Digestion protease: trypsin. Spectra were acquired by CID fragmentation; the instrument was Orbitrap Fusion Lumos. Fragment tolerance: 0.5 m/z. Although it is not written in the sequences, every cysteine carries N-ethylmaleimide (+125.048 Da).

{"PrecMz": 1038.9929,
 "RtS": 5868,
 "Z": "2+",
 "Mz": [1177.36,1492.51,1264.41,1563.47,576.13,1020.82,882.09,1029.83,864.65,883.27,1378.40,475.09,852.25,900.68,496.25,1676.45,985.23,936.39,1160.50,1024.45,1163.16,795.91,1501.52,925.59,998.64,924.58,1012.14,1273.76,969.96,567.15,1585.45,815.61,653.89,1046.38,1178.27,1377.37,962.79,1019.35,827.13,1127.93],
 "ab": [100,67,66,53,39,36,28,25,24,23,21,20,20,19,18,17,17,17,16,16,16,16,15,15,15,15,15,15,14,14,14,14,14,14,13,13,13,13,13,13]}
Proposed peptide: EGTILANNSPCYITGWGR, near certain
Modifications: only the fixed ones; Elemental formula: C91H137N25O29S; Share of listed intensity explained: 51%; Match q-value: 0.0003; Protein's organism: Mus musculus
Fragment assignments: 1177.36 -> y(9), 1492.51 -> y(12), 1264.41 -> y(10), 1563.47 -> y(13), 576.13 -> y(5), 1029.83 -> prec-H2O^2, 1378.40 -> y(11), 475.09 -> y(4), 852.25 -> y(7), 496.25 -> b(5)-H2O, 1501.52 -> b(13), 567.15 -> b(6)-H2O, 1178.27 -> y(9) isotope